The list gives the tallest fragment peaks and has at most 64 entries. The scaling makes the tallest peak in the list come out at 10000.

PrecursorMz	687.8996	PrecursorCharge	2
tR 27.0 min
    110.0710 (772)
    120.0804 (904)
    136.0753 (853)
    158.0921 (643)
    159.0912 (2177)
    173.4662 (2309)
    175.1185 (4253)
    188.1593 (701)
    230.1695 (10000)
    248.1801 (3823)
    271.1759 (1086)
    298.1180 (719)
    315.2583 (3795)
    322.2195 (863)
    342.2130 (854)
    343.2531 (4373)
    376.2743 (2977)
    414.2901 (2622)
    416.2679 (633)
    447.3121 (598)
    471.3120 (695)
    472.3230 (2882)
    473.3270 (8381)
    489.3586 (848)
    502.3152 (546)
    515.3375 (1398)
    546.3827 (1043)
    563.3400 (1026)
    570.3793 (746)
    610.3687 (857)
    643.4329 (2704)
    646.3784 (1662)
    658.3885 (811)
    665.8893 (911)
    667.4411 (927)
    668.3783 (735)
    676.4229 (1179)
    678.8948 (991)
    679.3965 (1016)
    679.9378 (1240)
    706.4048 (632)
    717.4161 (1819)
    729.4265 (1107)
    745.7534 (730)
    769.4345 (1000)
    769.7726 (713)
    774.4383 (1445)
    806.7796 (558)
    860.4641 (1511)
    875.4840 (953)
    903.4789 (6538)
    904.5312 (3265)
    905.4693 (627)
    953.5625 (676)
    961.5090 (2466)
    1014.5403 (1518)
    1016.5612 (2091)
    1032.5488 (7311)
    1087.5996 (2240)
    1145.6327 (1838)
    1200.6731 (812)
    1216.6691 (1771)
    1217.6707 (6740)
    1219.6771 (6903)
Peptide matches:
1. [+229.1629]-IATMAGEIALR, very strong
Mods: a TMT 6/10/11-plex tag on the N-terminus; Formula: C57[13C]4H108N15[15N]O17S; Intensity explained: 51%; Bonds covered: 10 of 10; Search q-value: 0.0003; Source protein: homoisocitrate dehydrogenase (CTHT_0055150, G0SBX6); Observed mass: 1373.785 Da
Assignments:
158.0921 y1-NH3
175.1185 y1
230.1695 tag ion
271.1759 y2-NH3
315.2583 a1
342.2130 y3-NH3
343.2531 b1
414.2901 b2
472.3230 y4
515.3375 b3
646.3784 b4
658.3885 y6
678.8948 p-H2O²⁺
679.3965 p-H2O²⁺+i
717.4161 b5
729.4265 y7
774.4383 b6
860.4641 y8
875.4840 a7
903.4789 b7
961.5090 y9
1014.5403 y10-H2O
1016.5612 b8
1032.5488 y10
1087.5996 b9
1200.6731 b10

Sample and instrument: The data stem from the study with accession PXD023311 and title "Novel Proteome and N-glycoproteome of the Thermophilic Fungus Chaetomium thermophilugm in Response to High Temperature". Sample: Thermochaetoides thermophila. Sample details: strain: CGMCC 3.17990; material: mycelium; medium: CCM medium; time: 3 days growth; temperature: 30, 50 and 55 °C mixed in one TMT set; fraction: 17. Proteolysis: trypsin. Fragmentation by HCD; spectra measured on Q Exactive Plus.